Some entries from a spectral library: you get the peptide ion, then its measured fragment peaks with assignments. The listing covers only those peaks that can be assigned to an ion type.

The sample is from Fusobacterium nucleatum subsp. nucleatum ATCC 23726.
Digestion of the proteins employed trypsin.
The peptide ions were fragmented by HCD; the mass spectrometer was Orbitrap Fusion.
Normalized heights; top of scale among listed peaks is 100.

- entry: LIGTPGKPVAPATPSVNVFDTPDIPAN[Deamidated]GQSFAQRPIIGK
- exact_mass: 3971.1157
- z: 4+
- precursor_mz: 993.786
Peak m/z|I|assignment
1584.851|100|y15
792.930|97|y15^2+
199.181|55|a2
1301.735|55|y12
213.087|50|int PD
283.177|50|int PGK
550.337|48|int PGKPVA
398.205|38|int PSVN
1203.712|35|b13
955.512|31|y18^2+
1416.762|30|y13
227.176|27|b2
934.574|25|b10
497.274|24|int PSVNV
326.172|23|int PDI
849.474|21|y16^2+
186.124|20|y2-18
1116.655|20|y10
708.886|18|y13^2+
882.554|18|y8
651.376|15|y12^2+
185.092|15|int PS
527.357|14|y5
385.246|14|b4
270.146|14|int PAT
1185.701|14|b13-18
266.151|14|int PSV-18
364.151|13|int FDT
784.422|13|y15-17^2+
167.082|13|int PS-18
284.198|13|b3
1102.655|13|b12
214.119|13|int VN
1006.037|13|y19^2+
314.135|13|int DTP
1137.083|12|y21^2+
169.097|12|int AP
683.458|12|y6
284.161|11|int PSV
317.219|11|y3
479.299|11|int PGKPV
811.516|10|y7
204.135|10|y2
1029.622|10|y9
1567.831|9|y15-17
1487.801|9|y14
268.166|8|int PVA
367.235|8|b4-18
427.220|8|int TPDI
1910.033|8|y18
284.125|8|int PAN[Deamidated]
1566.848|7|y15-18
263.104|7|int FD
667.415|7|b7
313.188|7|int VNV
537.303|7|int PVAPAT
783.926|6|y15-18^2+
197.129|6|int PV
1399.735|6|y13-17
1697.934|6|y16
469.206|6|int PAN[Deamidated]GQ
361.187|6|int NVF
436.257|6|int PVAPA
217.082|5|int DT
296.124|5|int DTP-18
Conf.: 99%

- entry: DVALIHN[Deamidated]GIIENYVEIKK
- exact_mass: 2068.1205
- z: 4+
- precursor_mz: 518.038
Peak m/z|I|assignment
187.108|100|a2
616.404|16|y5
215.103|14|b2
286.140|13|b3
275.208|13|y2
893.511|11|y7
423.200|9|int IHN[Deamidated]G
388.293|9|y3
435.272|8|int ALIH
1022.553|8|y8
779.468|8|y6
499.325|6|y4-18
1005.533|6|y8-17
649.369|6|b6
392.183|5|int YVE
506.225|5|int ENYV
357.178|5|int IEN
934.506|5|b9
310.115|4|int HN[Deamidated]G
876.486|3|y7-17
399.225|3|b4
377.185|3|int NYV
371.230|3|a4
284.197|3|int VAL
258.145|3|a3
257.198|3|y2-18
1004.542|3|y8-18
342.204|2|int VEI
407.157|2|int ENY
821.419|2|b8
298.213|2|int ALI
502.776|2|y8-18^2+
Conf.: 95%

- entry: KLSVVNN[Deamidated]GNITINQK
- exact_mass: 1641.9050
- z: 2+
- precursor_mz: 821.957
Peak m/z|I|assignment
389.216|100|y3
258.145|57|y2-17
603.348|56|y5
887.497|54|y8
372.189|50|y3-17
147.113|45|y1
1116.566|42|y10
502.300|40|y4
1002.523|38|y9
428.288|34|b4
400.293|32|a4
499.362|27|a5
927.492|26|b9
527.356|25|b5
1215.632|25|y11
257.162|25|y2-18
275.172|24|y2
242.187|23|b2
756.428|21|b7
224.176|20|b2-18
813.449|16|b8
1099.542|15|y10-17
214.192|15|a2
329.220|15|b3
1123.607|14|b11-18
1040.577|14|b10
1401.733|13|y13
716.433|13|y6
1141.622|13|b11
641.400|11|b6
400.185|11|int N[Deamidated]GNI
485.274|11|y4-17
870.471|10|y8-17
Conf.: 99%

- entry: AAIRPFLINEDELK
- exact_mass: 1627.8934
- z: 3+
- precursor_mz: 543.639
Peak m/z|I|assignment
769.473|100|b7
741.478|79|a7
656.389|68|b6
747.353|55|y6
628.394|36|a6
260.197|25|y2
488.163|21|int NEDE
147.113|20|y1
412.267|19|b4
860.437|16|y7
504.267|15|y4
244.093|15|int NE
359.120|13|int NED
245.077|13|int ED
633.310|13|y5
730.327|11|y6-17
371.230|11|y3-18
389.240|10|y3
854.559|9|a8
882.557|9|b8
743.917|8|y12^2+
143.082|7|b2
245.129|6|int PF
217.134|6|int PF-28
374.120|6|int EDE
255.164|5|b5^2+
227.066|5|int ED-18
226.082|4|int NE-18
216.098|4|int NE-28
779.435|4|y13^2+
615.300|4|y5-18
358.161|4|int DEL
242.187|4|y2-18
228.135|4|int IN
270.193|4|int IR
514.314|4|int IRPF
356.109|4|int EDE-18
384.273|3|a4
358.213|3|int PFL
385.240|3|b7^2+
843.411|2|y7-17
1217.643|2|y10
341.229|2|int AIR
687.373|2|y11^2+
639.358|2|b6-17
Conf.: 99%

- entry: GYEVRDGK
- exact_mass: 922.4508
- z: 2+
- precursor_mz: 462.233
Peak m/z|I|assignment
193.097|100|a2
136.076|93|immonium Y
129.102|53|y1-18
204.135|40|y2
703.374|29|y6
147.113|28|y1
130.086|25|y1-17
574.331|20|y5
500.247|18|int EVRD
221.092|16|b2
102.055|14|immonium E
371.204|13|int VRD
685.363|11|y6-18
720.333|10|b6
385.220|9|int EVR
186.124|8|y2-18
475.263|7|y4
319.162|6|y3
112.087|5|immonium R-17
350.135|5|b3
605.306|5|b5
433.721|4|y7^2+
Conf.: 99%